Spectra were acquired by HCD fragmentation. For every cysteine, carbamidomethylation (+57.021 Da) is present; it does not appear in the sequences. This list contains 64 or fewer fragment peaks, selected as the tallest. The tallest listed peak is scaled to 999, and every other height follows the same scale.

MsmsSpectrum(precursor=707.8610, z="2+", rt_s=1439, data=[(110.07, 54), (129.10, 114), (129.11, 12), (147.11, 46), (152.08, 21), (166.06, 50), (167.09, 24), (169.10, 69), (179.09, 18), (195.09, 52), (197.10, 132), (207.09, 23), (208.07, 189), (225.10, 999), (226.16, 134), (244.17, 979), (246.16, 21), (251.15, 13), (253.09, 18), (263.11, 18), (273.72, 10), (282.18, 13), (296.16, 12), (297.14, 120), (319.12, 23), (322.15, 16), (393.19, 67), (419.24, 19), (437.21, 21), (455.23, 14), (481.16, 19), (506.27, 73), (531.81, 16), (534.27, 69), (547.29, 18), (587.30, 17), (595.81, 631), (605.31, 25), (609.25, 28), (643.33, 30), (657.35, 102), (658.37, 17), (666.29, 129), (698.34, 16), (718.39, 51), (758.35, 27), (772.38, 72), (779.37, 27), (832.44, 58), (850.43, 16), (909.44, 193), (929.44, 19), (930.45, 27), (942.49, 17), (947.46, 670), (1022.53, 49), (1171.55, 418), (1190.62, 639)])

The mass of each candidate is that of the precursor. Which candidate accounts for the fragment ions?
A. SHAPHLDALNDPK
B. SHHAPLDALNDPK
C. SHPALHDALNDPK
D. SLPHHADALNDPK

Candidate C.

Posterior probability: 0.99
Matched peaks: 110.07: Imm-H | 129.10: y1-H2O | 147.11: y1 | 169.10: internal PA | 197.10: a2 | 207.09: b2-H2O | 225.10: b2 | 226.16: y2-H2O | 244.17: y2 | 251.15: internal LH | 253.09: internal HD | 282.18: internal PAL | 322.15: b3 | 393.19: b4 | 419.24: internal HPAL | 437.21: internal ALHD | 455.23: y8++ | 506.27: b5 | 534.27: internal PALHD | 587.30: y11-NH3++ | 595.81: y11++ | 605.31: internal PALHDA | 643.33: b6 | 657.35: y6 | 758.35: b7 | 772.38: y7 | 909.44: y8 | 942.49: b9 | 1022.53: y9 | 1171.55: b11 | 1190.62: y11